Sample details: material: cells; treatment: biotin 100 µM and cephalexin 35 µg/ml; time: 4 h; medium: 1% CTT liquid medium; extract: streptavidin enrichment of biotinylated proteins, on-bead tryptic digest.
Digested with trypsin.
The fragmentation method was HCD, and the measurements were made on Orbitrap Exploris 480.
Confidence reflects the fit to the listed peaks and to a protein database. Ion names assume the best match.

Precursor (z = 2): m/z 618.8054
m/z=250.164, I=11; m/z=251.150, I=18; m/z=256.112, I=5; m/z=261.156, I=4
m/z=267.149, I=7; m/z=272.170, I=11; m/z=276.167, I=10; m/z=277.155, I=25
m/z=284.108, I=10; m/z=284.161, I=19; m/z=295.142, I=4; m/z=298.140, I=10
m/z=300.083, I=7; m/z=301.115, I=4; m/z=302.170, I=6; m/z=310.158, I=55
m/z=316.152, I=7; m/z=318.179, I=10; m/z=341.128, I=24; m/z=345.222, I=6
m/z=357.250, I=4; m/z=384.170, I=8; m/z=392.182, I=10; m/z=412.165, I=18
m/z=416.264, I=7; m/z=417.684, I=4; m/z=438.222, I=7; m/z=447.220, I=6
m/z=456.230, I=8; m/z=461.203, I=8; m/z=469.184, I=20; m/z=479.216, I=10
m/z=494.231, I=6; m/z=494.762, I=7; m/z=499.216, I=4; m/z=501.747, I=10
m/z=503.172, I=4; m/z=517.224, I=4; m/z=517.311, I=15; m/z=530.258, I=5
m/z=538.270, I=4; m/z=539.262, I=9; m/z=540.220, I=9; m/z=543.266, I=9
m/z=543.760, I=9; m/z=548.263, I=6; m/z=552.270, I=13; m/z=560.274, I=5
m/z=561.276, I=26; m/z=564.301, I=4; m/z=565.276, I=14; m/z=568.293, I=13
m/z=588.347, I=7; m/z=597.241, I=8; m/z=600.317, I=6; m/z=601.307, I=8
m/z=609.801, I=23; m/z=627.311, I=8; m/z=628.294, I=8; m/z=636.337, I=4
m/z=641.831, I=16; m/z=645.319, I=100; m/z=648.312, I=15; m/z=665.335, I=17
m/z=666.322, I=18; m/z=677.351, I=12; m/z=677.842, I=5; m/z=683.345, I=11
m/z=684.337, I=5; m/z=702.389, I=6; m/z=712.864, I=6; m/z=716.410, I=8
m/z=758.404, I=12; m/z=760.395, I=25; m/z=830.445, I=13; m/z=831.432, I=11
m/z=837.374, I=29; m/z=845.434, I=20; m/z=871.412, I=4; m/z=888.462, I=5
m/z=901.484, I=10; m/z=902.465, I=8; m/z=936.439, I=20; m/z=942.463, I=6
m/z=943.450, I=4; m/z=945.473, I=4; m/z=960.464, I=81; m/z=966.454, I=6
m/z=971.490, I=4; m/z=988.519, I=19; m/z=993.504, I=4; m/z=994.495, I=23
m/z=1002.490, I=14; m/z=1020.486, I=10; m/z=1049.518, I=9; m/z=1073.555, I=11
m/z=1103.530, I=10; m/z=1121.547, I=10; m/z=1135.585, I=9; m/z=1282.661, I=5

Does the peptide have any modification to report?
No, nothing to report.

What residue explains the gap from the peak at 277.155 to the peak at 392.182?
The residue mass of aspartate (D) is 115.027, which matches the gap of 115.027.

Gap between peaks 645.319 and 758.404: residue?
Peak-to-peak difference 113.085; matches leucine or isoleucine (L/I), residue mass 113.084.

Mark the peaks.
261.156: y2
277.155: b2
298.140: LDS-H2O internal
301.115: EGN internal
316.152: LDS internal
318.179: y3
392.182: b3
447.220: y4
461.203: b4-H2O
479.216: b4
499.216: PTEGN internal
530.258: y5-H2O
548.263: y5
609.801: precursor-H2O^2
627.311: y6-H2O
628.294: y6-NH3
645.319: y6
758.404: y7
845.434: y8
942.463: y9-H2O
960.464: y9
1073.555: y10

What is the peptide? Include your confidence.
{"YLDSLPTEGNK": "90%"}
Likely interfering peptide: DSDNAAFFSANSTQKPR (3+, m/z 619.29): y2 272.170, b5 503.172, y6 716.410, y7 830.445, y8 901.484, y9 988.519, y10 1135.585, y11 1282.661